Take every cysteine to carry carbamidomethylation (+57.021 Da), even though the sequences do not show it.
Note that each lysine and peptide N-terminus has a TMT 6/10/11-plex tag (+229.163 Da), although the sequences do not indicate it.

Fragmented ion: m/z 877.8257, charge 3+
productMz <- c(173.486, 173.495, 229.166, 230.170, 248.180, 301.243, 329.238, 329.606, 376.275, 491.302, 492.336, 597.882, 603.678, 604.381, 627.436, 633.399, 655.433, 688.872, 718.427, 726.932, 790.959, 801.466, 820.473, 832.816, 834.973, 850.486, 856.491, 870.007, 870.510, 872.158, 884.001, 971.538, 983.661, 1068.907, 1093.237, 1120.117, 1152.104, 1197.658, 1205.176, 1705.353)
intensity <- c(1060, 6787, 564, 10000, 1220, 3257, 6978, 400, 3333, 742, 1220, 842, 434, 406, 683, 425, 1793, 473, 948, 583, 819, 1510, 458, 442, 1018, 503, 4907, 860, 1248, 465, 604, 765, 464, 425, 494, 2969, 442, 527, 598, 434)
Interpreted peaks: y1 +K at 376.28, y2 +D at 491.30, y3 +L at 604.38, y4 +N at 718.43, y17++ at 1152.10, b1 +V at 329.24, b5 at 983.66, b5++ at 492.34, b7++ +PN at 597.88, b8++ +A at 633.40, b11++ +GEE at 790.96, b13++ +SV at 884.00, y5-CH4SO at 801.47, y17-CH4SO++ at 1120.12, a1 at 301.24, precursor-CH4SO+++ at 856.49, precursor-NH3+++ at 872.16, int PSIK at 655.43, cleaved tag at 230.17
Best hit: VPSIKPNAGEESVM(ox)NLDK
Est. probability: 99%
Alternatives: none
Modifications: oxidation on M14 | Theoretical neutral mass: 2630.4558 Da | Error: -0.2 ppm | Residues whose order the peaks leave open: P2-K5, P6-N7, G9-E11, S12-V13

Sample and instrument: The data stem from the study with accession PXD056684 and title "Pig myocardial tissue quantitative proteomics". In terms of species, the sample is from Sus scrofa domesticus. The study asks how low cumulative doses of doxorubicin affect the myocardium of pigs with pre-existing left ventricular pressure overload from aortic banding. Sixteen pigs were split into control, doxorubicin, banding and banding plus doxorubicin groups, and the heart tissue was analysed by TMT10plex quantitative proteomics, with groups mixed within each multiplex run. Experimental condition: strain: Large White; material: myocardial tissue. Cleavage enzyme: trypsin. The instrument was Orbitrap Fusion, and the fragmentation method was HCD.